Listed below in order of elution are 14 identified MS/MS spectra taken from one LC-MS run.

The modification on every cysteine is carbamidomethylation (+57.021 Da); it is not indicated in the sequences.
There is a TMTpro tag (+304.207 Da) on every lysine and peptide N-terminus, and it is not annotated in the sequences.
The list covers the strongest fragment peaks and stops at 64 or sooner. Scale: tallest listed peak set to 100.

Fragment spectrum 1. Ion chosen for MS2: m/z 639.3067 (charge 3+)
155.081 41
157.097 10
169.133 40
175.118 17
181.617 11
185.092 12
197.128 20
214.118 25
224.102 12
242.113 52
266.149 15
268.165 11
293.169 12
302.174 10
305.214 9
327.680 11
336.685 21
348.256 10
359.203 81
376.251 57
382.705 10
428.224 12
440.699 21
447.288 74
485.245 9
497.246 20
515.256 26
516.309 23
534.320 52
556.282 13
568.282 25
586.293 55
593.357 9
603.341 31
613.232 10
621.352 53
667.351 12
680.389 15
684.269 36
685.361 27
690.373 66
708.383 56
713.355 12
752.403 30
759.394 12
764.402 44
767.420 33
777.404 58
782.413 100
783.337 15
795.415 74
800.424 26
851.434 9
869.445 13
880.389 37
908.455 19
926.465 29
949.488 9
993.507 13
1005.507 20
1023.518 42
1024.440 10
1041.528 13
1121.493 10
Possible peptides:
1) AASSSSPGSPVASS[Phospho]PSR [95%]
Share of listed intensity explained: 78%
Neutral mass: 1914.898 Da
Order not shown by the fragments: S13-S14, P15-S16
Assigned peaks:
155.081: PG internal
157.097: SP-CO internal
169.133: PV-CO internal
175.118: y1+
185.092: SP internal
197.128: PV internal
224.102: SPG-H2O internal
242.113: SPG internal
268.165: PVA internal
305.214: tag ion
348.256: a1+
359.203: y3+
376.251: b1+
428.224: y4-H3PO4+
440.699: y8++
447.288: b2+
515.256: y5-H3PO4+
516.309: b3-H2O+
534.320: b3+
586.293: y6-H3PO4+
593.357: a4+
603.341: b4-H2O+
613.232: y5+
621.352: b4+
680.389: a5+
684.269: y6+
685.361: y7-H3PO4+
690.373: b5-H2O+
708.383: b5+
767.420: a6+
777.404: b6-H2O+
782.413: y8-H3PO4+
783.337: y7+
795.415: b6+
869.445: y9-H3PO4+
880.389: y8+
926.465: y10-H3PO4+
949.488: b8+
1023.518: y11-H3PO4+
1024.440: y10+
1121.493: y11+

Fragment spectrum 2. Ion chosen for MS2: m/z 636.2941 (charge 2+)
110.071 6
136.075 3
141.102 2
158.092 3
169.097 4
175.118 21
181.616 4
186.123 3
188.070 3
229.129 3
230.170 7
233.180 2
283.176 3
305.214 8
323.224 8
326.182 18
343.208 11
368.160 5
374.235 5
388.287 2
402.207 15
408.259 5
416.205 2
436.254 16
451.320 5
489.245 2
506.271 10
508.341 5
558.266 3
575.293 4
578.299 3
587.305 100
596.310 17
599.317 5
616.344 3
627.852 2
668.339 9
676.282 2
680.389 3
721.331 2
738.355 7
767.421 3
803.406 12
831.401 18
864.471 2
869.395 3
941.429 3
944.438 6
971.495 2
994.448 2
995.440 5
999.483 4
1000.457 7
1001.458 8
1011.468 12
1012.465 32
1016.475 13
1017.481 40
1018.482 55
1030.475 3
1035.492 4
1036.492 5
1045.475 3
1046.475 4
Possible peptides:
1) MYS[Phospho]YPAR [99%]
Share of listed intensity explained: 43%
Neutral mass: 1270.574 Da
Order not shown by the fragments: P5-A6
Assigned peaks:
136.075: immonium Y
141.102: PA-CO internal
158.092: y1-NH3+
169.097: PA internal
175.118: y1+
229.129: y2-NH3+
305.214: tag ion
326.182: y3-NH3+
343.208: y3+
408.259: a1+
436.254: b1+
489.245: y4-NH3+
506.271: y4+
575.293: y5-H3PO4+
587.305: precursor-H3PO4++
599.317: b2+
668.339: b3-H3PO4+
738.355: y6-H3PO4+
831.401: b4-H3PO4+
999.483: b6-H3PO4+

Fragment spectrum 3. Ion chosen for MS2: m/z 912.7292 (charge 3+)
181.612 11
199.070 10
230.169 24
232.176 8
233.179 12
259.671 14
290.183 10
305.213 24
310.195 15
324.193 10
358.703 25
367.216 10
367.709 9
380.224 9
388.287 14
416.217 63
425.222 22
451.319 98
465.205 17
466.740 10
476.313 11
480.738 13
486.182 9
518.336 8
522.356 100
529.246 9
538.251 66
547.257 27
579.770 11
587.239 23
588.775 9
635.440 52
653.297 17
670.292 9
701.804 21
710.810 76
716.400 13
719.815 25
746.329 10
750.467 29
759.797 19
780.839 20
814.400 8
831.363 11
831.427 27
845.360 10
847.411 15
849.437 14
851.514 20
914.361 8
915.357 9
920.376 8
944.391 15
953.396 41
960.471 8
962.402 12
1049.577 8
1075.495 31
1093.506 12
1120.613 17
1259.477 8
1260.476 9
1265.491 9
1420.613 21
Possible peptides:
1) GRES[Phospho]DEDTEDAS[Phospho]ETDLAK [95%]
Share of listed intensity explained: 66%
Neutral mass: 2735.166 Da
Order not shown by the fragments: G1-R2, S4-D5, E6-D7, T8-D10, A11-E13
Assigned peaks:
259.671: b2++
305.213: tag ion
324.193: b3++
358.703: b4-H3PO4++
416.217: b5-H3PO4++
451.319: y1+
465.205: b5++
480.738: b6-H3PO4++
518.336: b2+
522.356: y2+
538.251: b7-H3PO4++
587.239: b7++
588.775: b8-H3PO4++
635.440: y3+
653.297: b9-H3PO4++
710.810: b10-H3PO4++
716.400: b4-H3PO4+
746.329: b11-H3PO4++
750.467: y4+
759.797: b10++
831.363: y12-NH3++
831.427: b5-H3PO4+
851.514: y5+
953.396: y14-NH3++
960.471: b6-H3PO4+
1049.577: y7-H3PO4+
1075.495: b7-H3PO4+
1120.613: y8-H3PO4+
1420.613: b10-H3PO4+

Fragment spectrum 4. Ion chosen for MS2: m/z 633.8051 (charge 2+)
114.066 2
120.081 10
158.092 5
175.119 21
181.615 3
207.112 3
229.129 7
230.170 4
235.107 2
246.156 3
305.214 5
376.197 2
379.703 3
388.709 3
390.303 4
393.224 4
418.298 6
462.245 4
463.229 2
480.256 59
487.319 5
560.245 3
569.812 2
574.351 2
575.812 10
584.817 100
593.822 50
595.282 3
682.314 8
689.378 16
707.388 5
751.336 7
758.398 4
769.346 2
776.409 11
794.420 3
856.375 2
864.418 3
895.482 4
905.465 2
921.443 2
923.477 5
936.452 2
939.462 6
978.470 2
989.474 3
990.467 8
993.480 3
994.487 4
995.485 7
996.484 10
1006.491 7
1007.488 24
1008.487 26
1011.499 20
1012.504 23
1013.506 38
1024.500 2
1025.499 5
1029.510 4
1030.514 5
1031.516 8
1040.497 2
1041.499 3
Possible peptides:
1) LS[Phospho]SDSFAR [99%]
Share of listed intensity explained: 49%
Neutral mass: 1265.596 Da
Order not shown by the fragments: none
Assigned peaks:
120.081: immonium F
158.092: y1-NH3+
175.119: y1+
207.112: SF-CO internal
229.129: y2-NH3+
235.107: SF internal
246.156: y2+
305.214: tag ion
376.197: y3-NH3+
390.303: a1+
393.224: y3+
418.298: b1+
462.245: y4-H2O+
463.229: y4-NH3+
480.256: y4+
487.319: b2-H3PO4+
574.351: b3-H3PO4+
584.817: precursor-H3PO4++
595.282: y5+
682.314: y6+
689.378: b4-H3PO4+
751.336: y7-H3PO4+
769.346: b4-H2O+
776.409: b5-H3PO4+
856.375: b5-H2O+
923.477: b6-H3PO4+

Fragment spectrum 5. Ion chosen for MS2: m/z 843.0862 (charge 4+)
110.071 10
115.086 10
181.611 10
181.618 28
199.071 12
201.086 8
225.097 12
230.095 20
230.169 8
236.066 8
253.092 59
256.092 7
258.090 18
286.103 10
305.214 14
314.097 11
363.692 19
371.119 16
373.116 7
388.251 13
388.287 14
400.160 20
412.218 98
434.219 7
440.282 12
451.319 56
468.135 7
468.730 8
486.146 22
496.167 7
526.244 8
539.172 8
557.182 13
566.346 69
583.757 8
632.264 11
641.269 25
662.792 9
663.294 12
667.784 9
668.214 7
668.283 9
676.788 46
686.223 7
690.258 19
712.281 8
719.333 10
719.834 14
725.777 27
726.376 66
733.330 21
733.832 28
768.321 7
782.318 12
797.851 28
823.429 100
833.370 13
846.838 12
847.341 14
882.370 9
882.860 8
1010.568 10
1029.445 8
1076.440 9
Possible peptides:
1) DHFYS[Phospho]DDDAIEADS[Phospho]EGDAEPCDK [98%]
Share of listed intensity explained: 63%
Neutral mass: 3368.316 Da
Order not shown by the fragments: D1-Y4, S5-D8, A12-E19
Assigned peaks:
110.071: immonium H
201.086: EA internal
230.095: PC-CO internal
258.090: PC internal
305.214: tag ion
363.692: y3++
373.116: PCD internal
412.218: y4++
434.219: b4++
451.319: y1+
468.730: b5-H3PO4++
526.244: b6-H3PO4++
566.346: y2+
583.757: b7-H3PO4++
641.269: b8-H3PO4++
676.788: b9-H3PO4++
690.258: b8++
725.777: b9++
726.376: y3+
733.330: b10-H3PO4++
733.832: b10-H3PO4++ isotope
782.318: b10++
797.851: b11-H3PO4++
823.429: y4+
833.370: b12-H3PO4++
846.838: b11++
847.341: b11++ isotope

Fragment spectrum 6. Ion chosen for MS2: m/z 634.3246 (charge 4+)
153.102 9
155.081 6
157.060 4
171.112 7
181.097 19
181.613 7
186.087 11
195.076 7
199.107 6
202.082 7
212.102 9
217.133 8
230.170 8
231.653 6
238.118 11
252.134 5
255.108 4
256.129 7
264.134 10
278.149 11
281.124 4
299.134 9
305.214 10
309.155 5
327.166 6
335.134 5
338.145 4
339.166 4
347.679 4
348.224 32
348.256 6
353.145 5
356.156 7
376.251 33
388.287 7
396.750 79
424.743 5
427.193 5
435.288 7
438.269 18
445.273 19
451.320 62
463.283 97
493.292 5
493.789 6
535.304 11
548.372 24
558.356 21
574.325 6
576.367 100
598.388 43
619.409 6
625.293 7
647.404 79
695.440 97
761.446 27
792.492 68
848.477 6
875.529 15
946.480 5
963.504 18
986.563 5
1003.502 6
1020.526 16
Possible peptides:
1) ASIANSDGPTAGSQT[Phospho]PPFK [95%]
Share of listed intensity explained: 84%
Neutral mass: 2533.269 Da
Order not shown by the fragments: P9-T15
Assigned peaks:
155.081: GP internal
171.112: PT-CO internal
181.097: PT-H2O internal
186.087: AN internal
199.107: PT internal
202.082: NS internal
238.118: GPT-H2O internal
256.129: GPT internal
305.214: tag ion
327.166: GPTA internal
348.224: y3++
348.256: a1+
376.251: b1+
396.750: y4++
435.288: a2+
438.269: y5-H3PO4++
445.273: b2-H2O+
451.320: y1+
463.283: b2+
548.372: a3+
558.356: b3-H2O+
574.325: y8-H3PO4++
576.367: b3+
598.388: y2+
619.409: a4+
647.404: b4+
695.440: y3+
761.446: b5+
792.492: y4+
848.477: b6+
875.529: y5-H3PO4+
946.480: b7-NH3+
963.504: b7+
1003.502: b8-NH3+
1020.526: b8+

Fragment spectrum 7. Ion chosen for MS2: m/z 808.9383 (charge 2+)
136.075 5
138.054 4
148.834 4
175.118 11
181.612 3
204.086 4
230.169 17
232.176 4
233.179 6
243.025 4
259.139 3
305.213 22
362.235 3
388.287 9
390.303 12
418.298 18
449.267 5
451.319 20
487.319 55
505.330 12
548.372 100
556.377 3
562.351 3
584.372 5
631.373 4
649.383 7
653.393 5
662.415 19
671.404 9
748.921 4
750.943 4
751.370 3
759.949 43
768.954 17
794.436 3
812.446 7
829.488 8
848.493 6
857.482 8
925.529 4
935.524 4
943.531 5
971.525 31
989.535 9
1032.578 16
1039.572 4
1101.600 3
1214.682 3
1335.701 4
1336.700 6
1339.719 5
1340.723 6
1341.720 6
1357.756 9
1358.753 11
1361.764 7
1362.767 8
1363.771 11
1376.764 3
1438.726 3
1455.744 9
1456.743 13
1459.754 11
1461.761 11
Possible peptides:
1) LS[Phospho]PSWNPK [99%]
Share of listed intensity explained: 55%
Neutral mass: 1615.862 Da
Order not shown by the fragments: none
Assigned peaks:
305.213: tag ion
390.303: a1+
418.298: b1+
451.319: y1+
487.319: b2-H3PO4+
548.372: y2+
584.372: b3-H3PO4+
662.415: y3+
671.404: b4-H3PO4+
751.370: b4-H2O+
759.949: precursor-H3PO4++
848.493: y4+
857.482: b5-H3PO4+
935.524: y5+
971.525: b6-H3PO4+
1032.578: y6+
1101.600: y7-H3PO4+

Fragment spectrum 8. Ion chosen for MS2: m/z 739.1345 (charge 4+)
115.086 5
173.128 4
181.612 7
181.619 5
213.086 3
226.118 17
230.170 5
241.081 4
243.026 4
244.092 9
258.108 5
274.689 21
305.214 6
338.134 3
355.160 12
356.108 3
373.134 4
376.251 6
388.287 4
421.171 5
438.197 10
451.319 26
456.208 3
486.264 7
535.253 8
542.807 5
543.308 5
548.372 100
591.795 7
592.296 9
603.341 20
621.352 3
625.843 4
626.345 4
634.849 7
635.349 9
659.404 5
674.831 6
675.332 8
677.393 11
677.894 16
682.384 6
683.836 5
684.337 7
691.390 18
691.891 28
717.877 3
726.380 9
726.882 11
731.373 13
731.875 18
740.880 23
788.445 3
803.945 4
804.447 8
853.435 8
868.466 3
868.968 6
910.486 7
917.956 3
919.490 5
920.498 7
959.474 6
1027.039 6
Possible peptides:
1) ASAS[Phospho]PDRIPSLPQETVDQEPK [85%]
2) AS[Phospho]ASPDRIPSLPQETVDQEPK [10%]
Localization is not certain.
Share of listed intensity explained: 71%
Neutral mass: 2952.509 Da
Order not shown by the fragments: S2-R7, P9-S10, L11-V16, D17-E19
Assigned peaks, taking the likeliest candidate:
213.086: PD internal
226.118: PQ internal
244.092: DQ internal
258.108: QE internal
274.689: y2++
305.214: tag ion
355.160: PQE internal
373.134: DQE internal
376.251: b1+
451.319: y1+
456.208: PQET internal
486.264: b7-H3PO4++
535.253: b7++
542.807: b8-H3PO4++
543.308: b8-H3PO4++ isotope
548.372: y2+
591.795: b8++
592.296: b8++ isotope
603.341: b4-H3PO4+
634.849: b10-H3PO4++
635.349: b10-H3PO4++ isotope
659.404: y3-H2O+
674.831: b10-H2O++
675.332: b10-H2O++ isotope
683.836: b10++
684.337: b10++ isotope
691.390: b11-H3PO4++
691.891: b11-H3PO4++ isotope
731.373: b11-H2O++
731.875: b11-H2O++ isotope
788.445: y4-NH3+
803.945: b13-H3PO4++
804.447: b13-H3PO4++ isotope
868.466: b14-H3PO4++
868.968: b14-H3PO4++ isotope
920.498: y5+
959.474: b15-NH3++

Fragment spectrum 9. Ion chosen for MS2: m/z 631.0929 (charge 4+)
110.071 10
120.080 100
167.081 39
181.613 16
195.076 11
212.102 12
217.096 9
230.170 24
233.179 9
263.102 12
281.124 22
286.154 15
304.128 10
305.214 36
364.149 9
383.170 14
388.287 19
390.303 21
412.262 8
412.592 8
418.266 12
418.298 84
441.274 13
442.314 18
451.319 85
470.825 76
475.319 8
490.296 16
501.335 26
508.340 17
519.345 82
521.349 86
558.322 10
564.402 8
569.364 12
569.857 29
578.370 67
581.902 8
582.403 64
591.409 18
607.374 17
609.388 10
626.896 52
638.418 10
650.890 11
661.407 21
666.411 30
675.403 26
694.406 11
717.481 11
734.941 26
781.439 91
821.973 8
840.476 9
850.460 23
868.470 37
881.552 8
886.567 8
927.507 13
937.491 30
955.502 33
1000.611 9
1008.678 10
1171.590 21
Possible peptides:
1) LTFDSSFS[Phospho]PNTGKK [99%]
Share of listed intensity explained: 70%
Neutral mass: 2520.342 Da
Order not shown by the fragments: F7-S8
Assigned peaks:
120.080: immonium F
212.102: PN internal
263.102: FD internal
305.214: tag ion
364.149: TFD internal
390.303: a1+
418.266: y6+++
418.298: b1+
442.314: y2++
451.319: y1+
470.825: y3++
501.335: b2-H2O+
519.345: b2+
521.349: y4++
569.364: y5-H2O++
569.857: y5-NH3++
578.370: y5++
626.896: y6++
638.418: a3+
661.407: y7-H3PO4++
666.411: b3+
734.941: y8-H3PO4++
781.439: b4+
821.973: y10-H3PO4++
840.476: a5+
850.460: b5-H2O+
868.470: b5+
927.507: a6+
937.491: b6-H2O+
955.502: b6+
1171.590: b8-H3PO4+

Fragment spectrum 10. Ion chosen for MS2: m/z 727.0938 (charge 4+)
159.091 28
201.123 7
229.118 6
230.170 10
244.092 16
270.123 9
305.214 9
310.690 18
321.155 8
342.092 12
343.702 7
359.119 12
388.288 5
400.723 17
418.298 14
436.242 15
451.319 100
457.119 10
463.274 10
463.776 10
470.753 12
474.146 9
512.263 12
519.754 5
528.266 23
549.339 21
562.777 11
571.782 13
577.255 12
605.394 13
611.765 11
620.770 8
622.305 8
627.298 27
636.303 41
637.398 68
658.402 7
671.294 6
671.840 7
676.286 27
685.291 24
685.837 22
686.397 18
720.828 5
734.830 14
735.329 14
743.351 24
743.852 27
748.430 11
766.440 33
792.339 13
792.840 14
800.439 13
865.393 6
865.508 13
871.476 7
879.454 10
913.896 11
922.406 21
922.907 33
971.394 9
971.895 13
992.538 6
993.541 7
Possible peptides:
1) LMHNAS[Phospho]DSEVDQDDVVEWK [98%]
Share of listed intensity explained: 80%
Neutral mass: 2904.346 Da
Order not shown by the fragments: S6-D7, Q12-D14
Assigned peaks:
159.091: immonium W
201.123: EV-CO internal
229.118: EV internal
244.092: DQ internal
305.214: tag ion
310.690: y2-NH3++
343.702: b3++
359.119: DQD internal
400.723: b4++
418.298: b1+
436.242: b5++
451.319: y1+
470.753: b6-H3PO4++
474.146: DQDD internal
528.266: b7-H3PO4++
549.339: b2+
571.782: b8-H3PO4++
577.255: b7++
611.765: b8-H2O++
620.770: b8++
636.303: b9-H3PO4++
637.398: y2+
658.402: a3+
676.286: b9-H2O++
685.291: b9++
685.837: b10-H3PO4++
686.397: b3+
734.830: b10++
735.329: b10++ isotope
743.351: b11-H3PO4++
743.852: b11-H3PO4++ isotope
748.430: y3-H2O+
766.440: y3+
792.339: b11++
792.840: b11++ isotope
800.439: b4+
865.508: y4+
871.476: b5+
922.406: b14-H3PO4++
922.907: b14-H3PO4++ isotope
971.394: b14++
971.895: b14++ isotope

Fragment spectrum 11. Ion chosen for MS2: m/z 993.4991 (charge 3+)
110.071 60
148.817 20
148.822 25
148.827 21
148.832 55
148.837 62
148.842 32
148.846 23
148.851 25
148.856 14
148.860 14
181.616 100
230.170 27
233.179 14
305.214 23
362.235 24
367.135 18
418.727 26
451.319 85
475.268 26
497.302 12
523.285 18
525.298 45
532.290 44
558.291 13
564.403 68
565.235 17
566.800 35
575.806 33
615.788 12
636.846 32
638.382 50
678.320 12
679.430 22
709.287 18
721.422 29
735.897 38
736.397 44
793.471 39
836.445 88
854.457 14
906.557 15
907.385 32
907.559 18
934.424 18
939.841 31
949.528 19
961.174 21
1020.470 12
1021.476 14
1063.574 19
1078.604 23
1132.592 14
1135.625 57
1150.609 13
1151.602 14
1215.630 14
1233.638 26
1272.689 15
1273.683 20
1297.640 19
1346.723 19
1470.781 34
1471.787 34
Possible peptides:
1) GYLT[Phospho]DLNSM[Oxidation]IPTHGGDINDIK [99%]
Share of listed intensity explained: 53%
Neutral mass: 2977.475 Da
Order not shown by the fragments: T4-D5, L6-I10, P11-T12, G15-D16
Assigned peaks:
110.071: immonium H
305.214: tag ion
362.235: b1+
367.135: HGGD internal
451.319: y1+
497.302: a2+
525.298: b2+
564.403: y2+
565.235: PTHGGD internal
636.846: y9++
638.382: b3+
679.430: y3+
721.422: b4-H3PO4+
735.897: y11++
736.397: y11++ isotope
793.471: y4+
836.445: b5-H3PO4+
906.557: y5+
934.424: b5+
949.528: b6-H3PO4+
1063.574: b7-H3PO4+
1078.604: y7+
1135.625: y8+
1150.609: b8-H3PO4+
1151.602: b8-H3PO4+ isotope
1272.689: y9+
1273.683: y9+ isotope
1297.640: b9-H3PO4+
1470.781: y11+
1471.787: y11+ isotope

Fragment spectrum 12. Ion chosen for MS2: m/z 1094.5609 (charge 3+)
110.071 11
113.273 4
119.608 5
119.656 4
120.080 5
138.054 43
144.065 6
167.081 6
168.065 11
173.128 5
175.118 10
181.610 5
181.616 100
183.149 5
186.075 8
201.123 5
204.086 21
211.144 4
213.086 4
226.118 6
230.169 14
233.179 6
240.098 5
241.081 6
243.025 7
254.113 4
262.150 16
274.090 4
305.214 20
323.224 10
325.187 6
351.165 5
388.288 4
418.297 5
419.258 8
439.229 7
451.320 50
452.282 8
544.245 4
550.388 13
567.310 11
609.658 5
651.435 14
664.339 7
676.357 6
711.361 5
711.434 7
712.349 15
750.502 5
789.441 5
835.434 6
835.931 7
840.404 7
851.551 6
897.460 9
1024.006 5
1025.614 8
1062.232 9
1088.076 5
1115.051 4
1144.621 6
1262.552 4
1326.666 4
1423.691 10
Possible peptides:
1) FDGSENRPFS[Phospho]PSPLNNISSTVTVK [90%]
Share of listed intensity explained: 30%
Neutral mass: 3280.661 Da
Order not shown by the fragments: G3-S4, N6-I17
Assigned peaks:
120.080: immonium F
305.214: tag ion
325.187: PLN internal
439.229: PLNN internal
451.320: y1+
452.282: b1+
550.388: y2+
567.310: b2+
651.435: y3+
711.361: b4+
712.349: b10-H3PO4++
750.502: y4+
840.404: b5+
851.551: y5+
1025.614: y7+
1423.691: b10-H3PO4+

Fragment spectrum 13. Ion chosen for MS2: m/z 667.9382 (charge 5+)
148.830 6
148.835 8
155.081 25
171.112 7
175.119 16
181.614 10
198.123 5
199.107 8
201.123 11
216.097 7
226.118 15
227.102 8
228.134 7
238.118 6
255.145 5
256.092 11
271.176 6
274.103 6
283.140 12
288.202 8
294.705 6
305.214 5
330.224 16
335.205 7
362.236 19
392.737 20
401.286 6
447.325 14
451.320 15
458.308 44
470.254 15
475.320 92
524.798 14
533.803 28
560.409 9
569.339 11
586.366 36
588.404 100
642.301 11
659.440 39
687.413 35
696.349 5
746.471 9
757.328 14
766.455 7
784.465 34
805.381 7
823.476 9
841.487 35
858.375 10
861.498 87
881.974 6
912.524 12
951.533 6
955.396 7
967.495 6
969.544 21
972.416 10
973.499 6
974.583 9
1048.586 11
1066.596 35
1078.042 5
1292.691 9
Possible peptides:
1) GLLASDLNTDGDMRVT[Phospho]PEPGAGPTQGLLR [90%]
2) GLLASDLNT[Phospho]DGDMRVTPEPGAGPTQGLLR [10%]
Localization is not certain.
Share of listed intensity explained: 84%
Neutral mass: 3334.655 Da
Order not shown by the fragments: N8-T16, P17-E18
Assigned peaks, taking the likeliest candidate:
155.081: PG internal
171.112: GL internal
175.119: y1+
199.107: PT internal
216.097: NT internal
226.118: PGA internal
227.102: PE internal
228.134: LN internal
256.092: ASD-H2O internal
271.176: y2-NH3+
274.103: ASD internal
283.140: PGAG internal
288.202: y2+
305.214: tag ion
335.205: y6-H2O++
362.236: b1+
392.737: y7++
401.286: y3+
447.325: a2+
458.308: y4+
475.320: b2+
524.798: y11-H2O++
533.803: y11++
560.409: a3+
569.339: y5-NH3+
586.366: y5+
588.404: b3+
659.440: b4+
687.413: y6+
746.471: b5+
766.455: y7-H2O+
784.465: y7+
823.476: y8-H2O+
841.487: y8+
861.498: b6+
912.524: y9+
951.533: y10-H2O+
967.495: y19-H3PO4++
969.544: y10+
973.499: b16-H3PO4++
974.583: b7+
1048.586: y11-H2O+
1066.596: y11+
1292.691: y13+

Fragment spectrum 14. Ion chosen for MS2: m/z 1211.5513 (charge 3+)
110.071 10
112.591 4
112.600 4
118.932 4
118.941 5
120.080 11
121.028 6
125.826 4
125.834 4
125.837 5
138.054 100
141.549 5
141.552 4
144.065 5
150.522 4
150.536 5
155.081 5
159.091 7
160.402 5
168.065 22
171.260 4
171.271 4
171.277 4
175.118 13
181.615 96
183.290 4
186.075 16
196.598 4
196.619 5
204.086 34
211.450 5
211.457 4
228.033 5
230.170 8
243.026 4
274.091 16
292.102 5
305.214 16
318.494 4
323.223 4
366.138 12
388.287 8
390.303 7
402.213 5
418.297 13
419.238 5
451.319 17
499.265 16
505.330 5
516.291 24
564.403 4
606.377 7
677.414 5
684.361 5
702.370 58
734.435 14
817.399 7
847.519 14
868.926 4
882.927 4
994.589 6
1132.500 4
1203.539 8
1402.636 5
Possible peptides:
1) LSTAGLFQTDCEHADS[Phospho]LAQAAEDDWPPFR [95%]
2) LSTAGLFQT[Phospho]DCEHADSLAQAAEDDWPPFR [5%]
Localization is not certain.
Share of listed intensity explained: 36%
Neutral mass: 3631.632 Da
Order not shown by the fragments: Q8-H13, A14-L17, A18-Q19, A21-D23, P27-F28
Assigned peaks, taking the likeliest candidate:
110.071: immonium H
120.080: immonium F
159.091: immonium W
175.118: y1+
305.214: tag ion
390.303: a1+
402.213: y3-NH3+
418.297: b1+
419.238: y3+
499.265: y4-NH3+
505.330: b2+
516.291: y4+
606.377: b3+
677.414: b4+
702.370: y5+
734.435: b5+
817.399: y6+
847.519: b6+
882.927: b13++
994.589: b7+
1132.500: y9+
1203.539: y10+
1402.636: y12+

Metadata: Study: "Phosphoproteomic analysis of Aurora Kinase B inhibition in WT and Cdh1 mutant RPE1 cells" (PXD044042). This sample is of Homo sapiens origin. Sample details: strain: RPE1; material: cells; tmt mix: wild type and Cdh1 mutant, barasertib and untreated. Proteolytic enzyme: trypsin. Fragmentation: HCD; instrument: Orbitrap Eclipse.